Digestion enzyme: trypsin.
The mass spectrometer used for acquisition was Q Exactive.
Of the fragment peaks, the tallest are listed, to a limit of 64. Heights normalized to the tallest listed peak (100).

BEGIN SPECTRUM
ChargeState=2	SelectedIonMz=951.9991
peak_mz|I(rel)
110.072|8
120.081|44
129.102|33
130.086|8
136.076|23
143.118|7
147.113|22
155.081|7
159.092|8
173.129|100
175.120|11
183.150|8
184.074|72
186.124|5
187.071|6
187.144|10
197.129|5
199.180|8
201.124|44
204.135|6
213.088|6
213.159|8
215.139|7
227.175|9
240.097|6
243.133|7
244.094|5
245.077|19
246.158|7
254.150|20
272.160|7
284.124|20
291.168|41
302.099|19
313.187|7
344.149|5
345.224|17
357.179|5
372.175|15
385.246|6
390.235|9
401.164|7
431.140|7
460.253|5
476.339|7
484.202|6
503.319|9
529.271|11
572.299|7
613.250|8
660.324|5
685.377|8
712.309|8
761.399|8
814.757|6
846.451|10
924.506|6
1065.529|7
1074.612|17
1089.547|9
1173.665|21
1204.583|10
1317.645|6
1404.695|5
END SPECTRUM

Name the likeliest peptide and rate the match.
TVGEDEVVSLLEELVSGK
Posterior probability: 0.99

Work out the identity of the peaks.
a2 173.129; b2 201.124; y3 291.168; y1-H2O 129.102; y1 147.113; y11 1173.665; internal GED 302.099; y10 1074.612; internal LEE 372.175; y4 390.235; y5 503.319; y1-NH3 130.086; b7-H2O 712.309; y7 761.399; b6-H2O 613.250; internal GEDE 431.140; internal VGED 401.164; b5-H2O 484.202; y2 204.135; y2-H2O 186.124

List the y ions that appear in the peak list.
y1, y2, y3, y4, y5, y7, y10 and y11.

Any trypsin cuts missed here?
No, none.